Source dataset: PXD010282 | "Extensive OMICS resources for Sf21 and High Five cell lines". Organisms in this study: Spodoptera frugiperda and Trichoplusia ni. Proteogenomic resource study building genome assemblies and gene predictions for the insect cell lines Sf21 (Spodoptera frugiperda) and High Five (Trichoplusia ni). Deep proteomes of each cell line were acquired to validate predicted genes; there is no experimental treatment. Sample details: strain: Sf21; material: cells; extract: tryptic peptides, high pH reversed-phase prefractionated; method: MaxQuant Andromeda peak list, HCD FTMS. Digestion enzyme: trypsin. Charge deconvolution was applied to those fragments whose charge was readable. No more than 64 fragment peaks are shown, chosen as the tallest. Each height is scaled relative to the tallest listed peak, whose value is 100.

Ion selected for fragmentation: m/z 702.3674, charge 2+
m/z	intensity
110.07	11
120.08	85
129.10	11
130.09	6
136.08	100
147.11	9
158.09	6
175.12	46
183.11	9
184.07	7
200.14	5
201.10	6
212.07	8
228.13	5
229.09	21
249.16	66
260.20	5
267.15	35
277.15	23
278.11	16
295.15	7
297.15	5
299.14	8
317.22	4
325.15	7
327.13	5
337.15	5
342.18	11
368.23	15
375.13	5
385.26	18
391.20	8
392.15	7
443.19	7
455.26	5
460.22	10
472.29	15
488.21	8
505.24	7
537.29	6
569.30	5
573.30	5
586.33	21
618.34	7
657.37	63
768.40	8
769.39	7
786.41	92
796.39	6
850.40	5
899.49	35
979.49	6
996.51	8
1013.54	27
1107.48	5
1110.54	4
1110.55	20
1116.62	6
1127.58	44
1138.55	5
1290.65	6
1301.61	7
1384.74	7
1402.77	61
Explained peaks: 136.08 Imm-Y; 158.09 y1-NH3; 175.12 y1; 200.14 internal NL-CO; 201.10 internal NN-CO; 228.13 internal NL; 229.09 internal NN; 249.16 a2; 277.15 b2; 278.11 internal YN; 342.18 internal NNL; 368.23 y3-NH3; 385.26 y3; 391.20 b3; 392.15 internal YNN; 455.26 y4-NH3; 472.29 y4; 488.21 b4-NH3; 505.24 b4; 569.30 y5-NH3; 586.33 y5; 657.37 y6; 768.40 y7-H2O; 769.39 y7-NH3; 786.41 y7; 899.49 y8; 996.51 y9-NH3; 1013.54 y9; 1110.55 y10-NH3; 1127.58 y10; 1290.65 y11
Best match: LYNNLEANSPLR
Chance of being right: 99%
Molecular formula: C61H98N18O20
Explained intensity: 66%
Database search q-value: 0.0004
Neutral mass: 1402.720 Da
Order not shown by the fragments: P10-L11